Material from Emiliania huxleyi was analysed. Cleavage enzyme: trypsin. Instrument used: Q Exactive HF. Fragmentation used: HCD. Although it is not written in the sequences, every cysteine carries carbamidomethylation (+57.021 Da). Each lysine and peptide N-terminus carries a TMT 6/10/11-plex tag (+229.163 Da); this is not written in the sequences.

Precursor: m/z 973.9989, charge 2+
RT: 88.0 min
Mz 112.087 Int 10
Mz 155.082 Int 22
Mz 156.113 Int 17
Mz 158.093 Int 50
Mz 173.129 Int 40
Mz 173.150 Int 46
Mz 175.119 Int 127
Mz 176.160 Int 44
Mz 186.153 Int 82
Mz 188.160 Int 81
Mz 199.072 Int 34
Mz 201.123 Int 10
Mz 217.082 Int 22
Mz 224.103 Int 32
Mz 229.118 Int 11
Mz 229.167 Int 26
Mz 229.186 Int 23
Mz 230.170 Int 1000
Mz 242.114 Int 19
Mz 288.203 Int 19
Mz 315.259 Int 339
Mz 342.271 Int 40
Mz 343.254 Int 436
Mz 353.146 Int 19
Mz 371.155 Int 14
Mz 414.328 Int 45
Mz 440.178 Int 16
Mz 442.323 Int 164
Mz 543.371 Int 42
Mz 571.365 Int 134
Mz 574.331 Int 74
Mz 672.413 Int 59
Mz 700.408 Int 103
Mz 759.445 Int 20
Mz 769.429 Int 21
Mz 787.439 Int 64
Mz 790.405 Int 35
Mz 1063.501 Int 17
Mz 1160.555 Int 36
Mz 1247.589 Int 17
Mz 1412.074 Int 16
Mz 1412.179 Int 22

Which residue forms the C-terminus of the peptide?
R = arginine.

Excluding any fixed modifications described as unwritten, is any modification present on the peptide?
No.

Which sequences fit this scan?
1) IVEESPGSESEAQSLR (0.99)

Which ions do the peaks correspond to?
112.09 -> immonium R-17, 155.08 -> PG internal, 158.09 -> y1-17, 173.13 -> SL-28 internal, 175.12 -> y1, 199.07 -> ES-18 internal, 201.12 -> SL internal, 217.08 -> ES internal, 224.10 -> SPG-18 internal, 229.12 -> VE internal, 230.17 -> cleaved tag, 242.11 -> SPG internal, 288.20 -> y2, 315.26 -> a1, 343.25 -> b1, 371.16 -> ESPG internal, 414.33 -> a2, 442.32 -> b2, 543.37 -> a3, 571.37 -> b3, 574.33 -> y5, 672.41 -> a4, 700.41 -> b4, 759.45 -> a5, 769.43 -> b5-18, 787.44 -> b5, 790.41 -> y7, 1063.50 -> y10, 1160.56 -> y11, 1247.59 -> y12

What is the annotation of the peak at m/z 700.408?
m/z 700.408 = b4; the first 4 residues (IVEE), charge 1+.

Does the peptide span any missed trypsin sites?
Missed cleavages: none.

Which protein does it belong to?
Acetyl-CoA carboxylase (ACC-2, R1DJU8), residues 1418 to 1433 (shared; other genes: 1).

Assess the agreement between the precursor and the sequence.
The expected m/z is 973.9971, making the error +1.9 ppm.